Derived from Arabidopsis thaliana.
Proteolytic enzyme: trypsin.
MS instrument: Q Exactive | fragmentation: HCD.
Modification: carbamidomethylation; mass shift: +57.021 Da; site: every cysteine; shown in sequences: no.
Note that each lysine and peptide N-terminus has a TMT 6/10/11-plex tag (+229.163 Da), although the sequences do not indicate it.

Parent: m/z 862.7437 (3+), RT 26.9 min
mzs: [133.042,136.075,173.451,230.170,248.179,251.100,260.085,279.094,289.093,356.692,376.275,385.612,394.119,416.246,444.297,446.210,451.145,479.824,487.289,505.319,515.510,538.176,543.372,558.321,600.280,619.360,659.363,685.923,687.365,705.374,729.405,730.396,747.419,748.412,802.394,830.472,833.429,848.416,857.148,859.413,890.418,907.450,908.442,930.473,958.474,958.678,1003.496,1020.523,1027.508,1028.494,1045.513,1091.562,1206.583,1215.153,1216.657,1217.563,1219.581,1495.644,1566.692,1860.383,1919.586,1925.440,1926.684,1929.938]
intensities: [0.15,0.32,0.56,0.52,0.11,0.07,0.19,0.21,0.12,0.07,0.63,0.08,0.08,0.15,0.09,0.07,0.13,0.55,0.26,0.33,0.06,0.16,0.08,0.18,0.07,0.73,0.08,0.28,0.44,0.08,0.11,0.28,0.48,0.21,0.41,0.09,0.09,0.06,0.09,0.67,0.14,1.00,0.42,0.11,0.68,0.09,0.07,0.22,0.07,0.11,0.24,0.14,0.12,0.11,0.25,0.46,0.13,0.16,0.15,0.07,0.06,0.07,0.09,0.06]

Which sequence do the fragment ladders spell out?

The precursor sits at m/z 862.7437 with charge 3+, so the neutral mass is 2585.209 Da.

y series read C-terminus first; origin at water plus a proton (19.018):
y1 376.275: +357.257 = K(+229.16)
y2 505.319: +129.044 = E
y3 619.360: +114.041 = N
y4 747.419: +128.059 = Q
y5 907.450: +160.031 = C(+57.02)
y6 1020.523: +113.073 = L/I
y7 1091.562: +71.039 = A
y8 1206.583: +115.021 = D
Delta mass, final y ion to intact peptide (MH+): 1379.63 = a gap of unknown composition

b ladder from the N-terminus, baseline proton = 1.007:
b1 416.246: +415.239 = W with the terminal +229.16
b2 487.289: +71.043 = A
b3 558.321: +71.032 = A
b4 687.365: +129.044 = E
b5 802.394: +115.029 = possibly D
b6 859.413: +57.019 = G
b7 958.474: +99.061 = V
b8 1045.513: +87.039 = S
b10 1217.563: +172.050 = tentatively D + G, order unknown
b12 1495.644: +278.081 = tentatively D + Y, or M + M(+15.99), order unknown
b13 1566.692: +71.048 = A

From b 1217.563, y 1206.583 and the neutral mass: 163.08 = Y

These steps get as far as WAAE<gap 115.029>GVS<gap 172.050>YDALCQNEK, leaving the gaps open. L is written for L/I.

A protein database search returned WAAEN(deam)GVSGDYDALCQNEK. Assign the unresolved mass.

115.029: N(deam), 115.027 by calculation
172.050: GD, 172.048 by calculation
Total: 2585.211 Da calculated, 2585.209 Da from the precursor.

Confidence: 99%
Assigned peaks:
- immonium C(cam), 133.042
- immonium Y, 136.075
- whole tag, 230.170
- int SGD, 260.085
- int CQ, 289.093
- y1, 376.275
- b1, 416.246
- int GDYD, 451.145
- b2, 487.289
- y2, 505.319
- b3, 558.321
- y3, 619.360
- b4, 687.365
- y4-H2O, 729.405
- y4-NH3, 730.396
- y4, 747.419
- b5, 802.394
- b6, 859.413
- y5-NH3, 890.418
- y5, 907.450
- b7, 958.474
- y6-NH3, 1003.496
- y6, 1020.523
- b8-H2O, 1027.508
- b8-NH3, 1028.494
- b8, 1045.513
- y7, 1091.562
- y8, 1206.583
- b10, 1217.563
- b12, 1495.644
- b13, 1566.692